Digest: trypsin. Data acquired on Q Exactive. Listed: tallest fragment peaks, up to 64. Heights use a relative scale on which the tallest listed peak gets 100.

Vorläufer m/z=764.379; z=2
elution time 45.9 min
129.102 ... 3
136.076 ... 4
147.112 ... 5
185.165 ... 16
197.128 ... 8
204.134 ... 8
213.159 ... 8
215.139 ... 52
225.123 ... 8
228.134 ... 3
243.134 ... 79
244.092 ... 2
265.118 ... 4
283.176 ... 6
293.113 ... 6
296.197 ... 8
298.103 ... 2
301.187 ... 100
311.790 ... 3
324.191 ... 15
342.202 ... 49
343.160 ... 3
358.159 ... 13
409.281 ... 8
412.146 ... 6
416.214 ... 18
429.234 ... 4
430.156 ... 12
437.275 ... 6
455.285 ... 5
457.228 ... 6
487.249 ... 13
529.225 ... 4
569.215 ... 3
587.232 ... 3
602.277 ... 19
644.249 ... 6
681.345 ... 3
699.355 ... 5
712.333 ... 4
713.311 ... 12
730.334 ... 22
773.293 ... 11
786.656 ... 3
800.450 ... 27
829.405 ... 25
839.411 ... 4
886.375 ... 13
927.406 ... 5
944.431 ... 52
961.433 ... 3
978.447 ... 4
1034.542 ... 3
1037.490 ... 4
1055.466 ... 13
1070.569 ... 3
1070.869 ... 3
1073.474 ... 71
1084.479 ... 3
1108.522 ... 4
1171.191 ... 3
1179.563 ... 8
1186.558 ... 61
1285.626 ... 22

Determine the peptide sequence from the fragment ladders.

The precursor appears at m/z 764.379 with charge 2+; its neutral mass is 1526.743 Da.

Beginning at water plus a proton (19.018), read the y ions from the C-terminus:
y1 147.112: +128.094 = K
y2 204.134: +57.022 = G
y3 301.187: +97.053 = P
y4 416.214: +115.027 = D
y5 487.249: +71.035 = A
y6 602.277: +115.028 = D
y7 730.334: +128.057 = Q
y8 829.405: +99.071 = V
y9 944.431: +115.026 = D
y10 1073.474: +129.043 = E
y11 1186.558: +113.084 = L/I
y12 1285.626: +99.068 = V
Whole peptide (MH+) minus the last y ion: 242.12 = a mass that would fit E + L/I, or K + N

Reading from the N-terminal end, the b series starts at a proton (1.007):
b2 243.134: +242.127 = a mass that would fit E + L/I, or K + N
b3 342.202: +99.068 = V
b4 455.285: +113.083 = L/I
b6 699.355: +244.070 = a mass that would fit D + E, or M(+15.99) + P

Sequence with mass gaps: (242.127 Da)VLEDVQDADPGK. L is written for L/I.

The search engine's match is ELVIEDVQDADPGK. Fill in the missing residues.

- EL: calculated 242.127, observed 242.127
The whole peptide comes to 1526.746 Da, against 1526.743 measured.

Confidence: very strong, 99%
Assigned peaks:
m/z 129.10: y1-H2O
m/z 147.11: y1
m/z 185.17: internal LV-CO
m/z 204.13: y2
m/z 213.16: internal LV
m/z 215.14: a2
m/z 225.12: b2-H2O
m/z 228.13: internal VQ
m/z 243.13: b2
m/z 244.09: internal QD
m/z 283.18: y3-H2O
m/z 301.19: y3
m/z 324.19: b3-H2O
m/z 342.20: b3
m/z 343.16: internal DVQ
m/z 358.16: internal IED
m/z 416.21: y4
m/z 430.16: internal QDAD
m/z 437.28: b4-H2O
m/z 455.29: b4
m/z 457.23: internal VIED
m/z 487.25: y5
m/z 602.28: y6
m/z 681.35: b6-H2O
m/z 699.36: b6
m/z 713.31: y7-NH3
m/z 730.33: y7
m/z 829.41: y8
m/z 927.41: y9-NH3
m/z 944.43: y9
m/z 1055.47: y10-H2O
m/z 1073.47: y10
m/z 1186.56: y11
m/z 1285.63: y12